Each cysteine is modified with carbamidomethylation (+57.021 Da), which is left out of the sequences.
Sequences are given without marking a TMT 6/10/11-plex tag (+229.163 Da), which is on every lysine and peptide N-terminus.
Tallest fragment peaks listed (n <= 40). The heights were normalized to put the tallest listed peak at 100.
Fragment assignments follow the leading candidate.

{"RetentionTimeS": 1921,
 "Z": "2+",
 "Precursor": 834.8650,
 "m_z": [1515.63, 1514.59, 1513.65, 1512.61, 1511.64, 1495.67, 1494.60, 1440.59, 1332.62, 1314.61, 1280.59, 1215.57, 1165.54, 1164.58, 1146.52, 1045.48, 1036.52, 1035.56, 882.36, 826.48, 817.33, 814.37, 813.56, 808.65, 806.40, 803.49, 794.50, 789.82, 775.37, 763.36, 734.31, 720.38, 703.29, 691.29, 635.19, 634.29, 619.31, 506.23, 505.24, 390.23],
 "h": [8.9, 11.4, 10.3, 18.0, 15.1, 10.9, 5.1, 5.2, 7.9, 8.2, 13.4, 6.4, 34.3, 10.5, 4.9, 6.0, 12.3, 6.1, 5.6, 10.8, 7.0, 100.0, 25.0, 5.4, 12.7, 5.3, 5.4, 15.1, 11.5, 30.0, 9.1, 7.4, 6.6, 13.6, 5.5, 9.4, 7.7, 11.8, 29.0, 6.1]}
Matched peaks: 1035.56 is y8; 1164.58 is y9; 390.23 is b1; 505.24 is b2; 634.29 is b3; 794.50 is b4; 1494.60 is b10; 1146.52 is y9-H2O; 506.23 is b2 M+1
Matches: {"CDECSYTSVYR": "90%"}
Modified residues: only the fixed ones
Molecular formula: C66[13C]4H106N17[15N]O25S2
Precursor error: +1.9 ppm
Intensity explained: 16%
Cleavages seen: 5 of 10
Protein: Zinc finger protein 335 (ZNF335, Q9H4Z2)
Organism: Homo sapiens
Precursor neutral mass: 1667.715 Da

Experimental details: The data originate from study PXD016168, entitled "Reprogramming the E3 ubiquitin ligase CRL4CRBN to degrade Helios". Organism of origin: Homo sapiens. Sample details: run type: fraction series; strain: Jurkat; material: cells; health: T-cell acute lymphoblastic leukemia cell line; time: 4 hours; tmt channels: vehicle (DMSO) x3, ALV1 1 µM, ALV2 1 µM; fraction: 8. Cleavage enzyme: trypsin. MS/MS on Orbitrap Fusion Lumos, fragmentation by CID. The fragment scans are low resolution (about ±0.5 m/z).